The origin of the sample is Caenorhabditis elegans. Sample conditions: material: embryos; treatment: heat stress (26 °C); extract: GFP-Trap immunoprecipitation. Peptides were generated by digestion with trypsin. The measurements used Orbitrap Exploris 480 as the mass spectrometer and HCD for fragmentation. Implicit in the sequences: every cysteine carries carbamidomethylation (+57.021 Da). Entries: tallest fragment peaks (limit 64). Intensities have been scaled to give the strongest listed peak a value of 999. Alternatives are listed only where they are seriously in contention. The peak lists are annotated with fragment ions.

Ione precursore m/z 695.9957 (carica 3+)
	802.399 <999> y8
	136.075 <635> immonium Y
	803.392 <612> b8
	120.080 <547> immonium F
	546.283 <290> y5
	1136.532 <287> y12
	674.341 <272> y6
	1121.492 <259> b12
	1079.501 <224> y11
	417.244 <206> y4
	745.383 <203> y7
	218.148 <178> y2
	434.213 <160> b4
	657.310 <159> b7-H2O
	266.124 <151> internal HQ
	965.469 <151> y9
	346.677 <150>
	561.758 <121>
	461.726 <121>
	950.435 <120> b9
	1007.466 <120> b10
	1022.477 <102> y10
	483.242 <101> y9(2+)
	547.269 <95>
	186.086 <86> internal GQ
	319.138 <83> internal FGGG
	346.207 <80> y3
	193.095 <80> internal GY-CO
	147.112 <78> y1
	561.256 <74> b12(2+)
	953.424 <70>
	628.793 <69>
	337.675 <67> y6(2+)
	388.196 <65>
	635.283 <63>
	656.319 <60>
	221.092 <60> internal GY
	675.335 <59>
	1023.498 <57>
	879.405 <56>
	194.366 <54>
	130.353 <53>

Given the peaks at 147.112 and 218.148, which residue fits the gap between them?
Between the peaks lies a gap of 71.036, matching alanine (A), for which the residue mass is 71.037.

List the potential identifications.
APHQPSGQFGGGYGAQEAQAK [confident, 99%]